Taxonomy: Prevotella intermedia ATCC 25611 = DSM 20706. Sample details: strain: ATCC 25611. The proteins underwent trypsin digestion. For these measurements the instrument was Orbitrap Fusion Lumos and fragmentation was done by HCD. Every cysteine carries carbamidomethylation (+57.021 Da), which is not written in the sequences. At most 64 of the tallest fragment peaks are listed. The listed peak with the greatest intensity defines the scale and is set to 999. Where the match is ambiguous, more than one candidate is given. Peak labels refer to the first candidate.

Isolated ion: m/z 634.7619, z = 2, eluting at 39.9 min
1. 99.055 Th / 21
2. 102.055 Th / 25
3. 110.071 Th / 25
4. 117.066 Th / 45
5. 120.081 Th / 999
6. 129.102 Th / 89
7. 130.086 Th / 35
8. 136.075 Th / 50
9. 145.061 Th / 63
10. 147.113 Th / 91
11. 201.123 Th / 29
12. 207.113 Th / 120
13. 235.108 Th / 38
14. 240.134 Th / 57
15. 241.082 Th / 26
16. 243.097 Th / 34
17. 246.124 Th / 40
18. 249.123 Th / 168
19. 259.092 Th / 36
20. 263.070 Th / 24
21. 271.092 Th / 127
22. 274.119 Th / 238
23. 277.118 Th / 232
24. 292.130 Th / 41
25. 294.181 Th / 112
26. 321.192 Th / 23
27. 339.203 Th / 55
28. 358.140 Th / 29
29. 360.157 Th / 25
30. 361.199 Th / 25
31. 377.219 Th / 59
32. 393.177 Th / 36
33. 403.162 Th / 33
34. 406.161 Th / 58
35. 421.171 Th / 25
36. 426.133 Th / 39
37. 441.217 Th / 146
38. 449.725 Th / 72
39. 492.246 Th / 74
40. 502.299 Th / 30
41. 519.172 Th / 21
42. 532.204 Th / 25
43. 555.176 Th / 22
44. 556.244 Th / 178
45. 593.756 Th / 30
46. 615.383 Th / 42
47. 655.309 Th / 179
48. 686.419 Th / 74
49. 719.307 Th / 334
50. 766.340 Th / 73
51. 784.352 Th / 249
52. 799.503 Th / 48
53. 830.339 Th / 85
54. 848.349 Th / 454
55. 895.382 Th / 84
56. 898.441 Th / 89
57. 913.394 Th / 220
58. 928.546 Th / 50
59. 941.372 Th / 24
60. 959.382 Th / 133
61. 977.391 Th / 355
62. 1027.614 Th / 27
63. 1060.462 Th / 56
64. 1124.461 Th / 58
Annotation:
m/z 102.06: imm(E)
m/z 117.07: a2
m/z 120.08: imm(F)
m/z 129.10: y1-H2O
m/z 130.09: y1-NH3
m/z 136.08: imm(Y)
m/z 145.06: b2
m/z 147.11: y1
m/z 207.11: internal SF-CO
m/z 235.11: internal SF
m/z 241.08: internal EE-H2O
m/z 249.12: internal FE-CO
m/z 259.09: internal EE
m/z 263.07: internal DM[Oxidation]
m/z 274.12: b3-H2O
m/z 277.12: internal FE
m/z 292.13: b3
m/z 294.18: y2
m/z 360.16: y5++
m/z 377.22: y3-CH4SO
m/z 393.18: a4
m/z 403.16: b4-H2O
m/z 406.16: internal FEE
m/z 421.17: b4
m/z 426.13: internal YDM[Oxidation]
m/z 441.22: y3
m/z 492.25: y4-CH4SO
m/z 532.20: b5-H2O
m/z 555.18: internal EYDM[Oxidation]
m/z 556.24: y4
m/z 655.31: y5-CH4SO
m/z 719.31: y5
m/z 784.35: y6-CH4SO
m/z 830.34: y6-H2O
m/z 848.35: y6
m/z 913.39: y7-CH4SO
m/z 959.38: y7-H2O
m/z 977.39: y7
m/z 1060.46: y8-CH4SO
m/z 1124.46: y8
Best hit: GSFEEYDM[Oxidation]FK - very high, 99%
Modifications: oxidation on M8 | Chemical formula: C57H77N11O20S | Error: +2.0 ppm | Intensity explained: 82% | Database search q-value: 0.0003 | Neutral mass: 1267.509 Da